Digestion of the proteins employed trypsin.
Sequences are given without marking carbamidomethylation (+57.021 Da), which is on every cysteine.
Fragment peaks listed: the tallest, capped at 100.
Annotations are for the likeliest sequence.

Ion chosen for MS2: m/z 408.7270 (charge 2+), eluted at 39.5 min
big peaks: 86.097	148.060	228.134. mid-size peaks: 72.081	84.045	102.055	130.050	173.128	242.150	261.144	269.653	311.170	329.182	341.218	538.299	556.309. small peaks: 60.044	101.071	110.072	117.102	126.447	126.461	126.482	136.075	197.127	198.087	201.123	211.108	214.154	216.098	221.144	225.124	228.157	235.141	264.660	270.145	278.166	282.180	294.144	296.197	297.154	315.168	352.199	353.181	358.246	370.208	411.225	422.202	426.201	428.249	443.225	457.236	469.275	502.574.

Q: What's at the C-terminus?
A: E, glutamate.

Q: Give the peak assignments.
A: {"148.060": "y(1)", "261.144": "y(2)", "228.134": "b(2)", "341.218": "b(3)", "469.275": "b(4)", "556.309": "b(5)", "130.050": "y(1)-H2O", "211.108": "b(2)-NH3", "538.299": "b(5)-H2O", "173.128": "internal SL-CO", "198.087": "internal QS-H2O", "201.123": "internal SL", "214.154": "internal QI-CO", "216.098": "internal QS", "242.150": "internal QI", "311.170": "internal IQS-H2O", "329.182": "internal IQS", "370.208": "internal QIQ", "60.044": "imm. S", "72.081": "imm. V", "84.045": "imm. E-H2O", "86.097": "imm. L/I", "101.071": "imm. Q", "102.055": "imm. E"}

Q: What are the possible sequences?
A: {"VQIQSLE": "confident, 99%"}

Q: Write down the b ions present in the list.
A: b2, b3, b4 and b5.

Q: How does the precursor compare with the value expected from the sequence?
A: The deviation from the calculated m/z of 408.7267 is +0.7 ppm.

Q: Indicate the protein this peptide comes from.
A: L-arabinitol 4-dehydrogenase (SMACR_01326, A0A8S8ZWD2), residues 357 to 363.

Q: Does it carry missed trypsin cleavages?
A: Missed sites: 0.